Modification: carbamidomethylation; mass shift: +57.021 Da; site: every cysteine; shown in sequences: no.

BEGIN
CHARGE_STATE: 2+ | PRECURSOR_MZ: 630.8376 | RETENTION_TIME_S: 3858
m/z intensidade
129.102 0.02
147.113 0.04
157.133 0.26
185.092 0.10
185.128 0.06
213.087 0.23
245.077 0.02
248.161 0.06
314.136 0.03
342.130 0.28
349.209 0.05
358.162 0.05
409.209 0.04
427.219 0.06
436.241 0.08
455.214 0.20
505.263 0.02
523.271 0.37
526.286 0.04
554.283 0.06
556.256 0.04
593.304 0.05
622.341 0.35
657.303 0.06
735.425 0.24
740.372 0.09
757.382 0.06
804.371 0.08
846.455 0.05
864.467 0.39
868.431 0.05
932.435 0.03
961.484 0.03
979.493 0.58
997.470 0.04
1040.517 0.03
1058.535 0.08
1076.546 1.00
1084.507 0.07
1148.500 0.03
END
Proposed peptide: ALPDELVSSTTK, 0.99
Modifications: none
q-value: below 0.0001
Measured neutral mass: 1259.661 Da
Fragment matches:
| m/z | ion |
|---|---|
| 129.10 | y1-H2O |
| 147.11 | y1 |
| 157.13 | a2 |
| 185.09 | int(PD-CO) |
| 185.13 | b2 |
| 213.09 | int(PD) |
| 245.08 | int(DE) |
| 248.16 | y2 |
| 342.13 | int(PDE) |
| 349.21 | y3 |
| 358.16 | int(DEL) |
| 436.24 | y4 |
| 455.21 | int(LPDE) |
| 505.26 | y5-H2O |
| 523.27 | y5 |
| 554.28 | int(PDELV) |
| 622.34 | y6 |
| 735.43 | y7 |
| 846.46 | y8-H2O |
| 864.47 | y8 |
| 961.48 | y9-H2O |
| 979.49 | y9 |
| 1058.54 | y10-H2O |
| 1076.55 | y10 |
Likely also present: ISEQFTSM[+15.9949]FR [z=2] - y4 556.26, y5 657.30, y6 804.37, y7 932.44, y9 1148.50

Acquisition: The sample: organism: Cuerna striata; material: spermatostyles (pooled from several males); extract: SDS-PAGE gel slice, in-gel tryptic digest; fraction: gel slice 4. Digested with trypsin. Acquired on Orbitrap Fusion Lumos.